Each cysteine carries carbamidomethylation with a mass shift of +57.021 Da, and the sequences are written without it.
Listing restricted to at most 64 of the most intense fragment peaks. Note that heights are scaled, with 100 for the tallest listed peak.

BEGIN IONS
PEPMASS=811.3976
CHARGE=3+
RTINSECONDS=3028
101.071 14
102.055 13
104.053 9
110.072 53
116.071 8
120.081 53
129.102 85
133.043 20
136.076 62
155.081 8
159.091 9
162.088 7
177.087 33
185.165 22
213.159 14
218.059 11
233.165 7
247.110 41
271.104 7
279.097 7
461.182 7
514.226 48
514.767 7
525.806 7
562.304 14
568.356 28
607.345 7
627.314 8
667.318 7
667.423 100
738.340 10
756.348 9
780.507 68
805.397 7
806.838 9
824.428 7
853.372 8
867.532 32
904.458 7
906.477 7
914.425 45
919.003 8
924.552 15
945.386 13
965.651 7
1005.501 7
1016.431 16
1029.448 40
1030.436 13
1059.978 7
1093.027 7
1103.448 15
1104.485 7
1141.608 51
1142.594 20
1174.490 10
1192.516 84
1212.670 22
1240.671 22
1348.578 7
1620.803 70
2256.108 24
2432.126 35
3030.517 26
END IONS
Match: GARVALVLSGCGVYDGTEIHEASA
Confidence: 0.99
Formula: C103H166N30O36S | Calculated monoisotopic mass: 2431.1802 Da | Precursor error: -3.8 ppm | Intensity explained: 61% | Bond coverage: 15 of 23 | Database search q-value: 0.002 | Residues whose order the peaks leave open: G1-L6, G16-T17, H20-E21, S23-A24
Peak identities: {"y2": 177.087, "y5": 514.226, "y6": 627.314, "y7": 756.348, "y9": 914.425, "y10": 1029.448, "y11": 1192.516, "y13": 1348.578, "b6": 568.356, "b7": 667.423, "b8": 780.507, "b9": 867.532, "b10": 924.552, "b12": 1141.608, "b13": 1240.671, "b21++": 1093.027, "b22": 2256.108, "y7-H2O": 738.340, "y11-H2O": 1174.490, "b12-H2O++": 562.304, "a2": 101.071, "precursor-H2O+++": 805.397, "int(LV-CO)": 185.165, "int(LV)": 213.159, "int(GC)": 218.059, "int(YD)": 279.097, "imm E": 102.055, "imm H": 110.072, "imm C(cam)": 133.043, "imm Y": 136.076}

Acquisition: Sample origin: Mus musculus. The samples were not digested with a protease. Which instrument? Q Exactive.